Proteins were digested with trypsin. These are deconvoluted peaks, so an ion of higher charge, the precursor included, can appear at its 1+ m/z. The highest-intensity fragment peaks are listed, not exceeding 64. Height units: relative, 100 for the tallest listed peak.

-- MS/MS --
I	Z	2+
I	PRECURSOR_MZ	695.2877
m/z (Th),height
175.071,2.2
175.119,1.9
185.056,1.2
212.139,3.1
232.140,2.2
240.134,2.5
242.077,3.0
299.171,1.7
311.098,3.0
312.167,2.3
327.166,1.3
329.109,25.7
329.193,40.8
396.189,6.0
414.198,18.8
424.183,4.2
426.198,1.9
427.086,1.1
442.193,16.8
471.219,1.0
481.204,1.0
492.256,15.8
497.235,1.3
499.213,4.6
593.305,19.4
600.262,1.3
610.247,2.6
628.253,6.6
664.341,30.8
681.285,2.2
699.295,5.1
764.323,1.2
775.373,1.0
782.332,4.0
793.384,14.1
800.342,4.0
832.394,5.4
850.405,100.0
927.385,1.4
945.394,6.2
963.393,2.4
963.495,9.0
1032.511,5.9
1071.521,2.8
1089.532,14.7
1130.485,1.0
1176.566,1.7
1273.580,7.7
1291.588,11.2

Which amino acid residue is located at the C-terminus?
R, arginine.

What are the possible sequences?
{"DSGS(ph)IGEATYPGR": "secure"}

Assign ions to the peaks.
a(2)+ at 175.071 | y(1)+ at 175.119 | b(2)-H2O+ at 185.056 | y(2)+ at 232.140 | b(3)-H2O+ at 242.077 | y(3)-NH3+ at 312.167 | b(4)-H3PO4+ at 329.109 | y(3)+ at 329.193 | b(4)+ at 427.086 | b(5)-H3PO4+ at 442.193 | y(4)+ at 492.256 | b(6)-H3PO4+ at 499.213 | y(5)+ at 593.305 | b(7)-H3PO4+ at 628.253 | y(6)+ at 664.341 | b(8)-H3PO4+ at 699.295 | y(7)-H2O+ at 775.373 | y(7)+ at 793.384 | b(9)-H3PO4+ at 800.342 | y(8)-H2O+ at 832.394 | y(8)+ at 850.405 | y(9)+ at 963.495 | y(10)-H3PO4+ at 1032.511 | y(11)-H3PO4+ at 1089.532 | y(10)+ at 1130.485 | y(12)-H3PO4+ at 1176.566

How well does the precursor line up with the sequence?
Against the calculated m/z of 695.2877, the error is -0.1 ppm.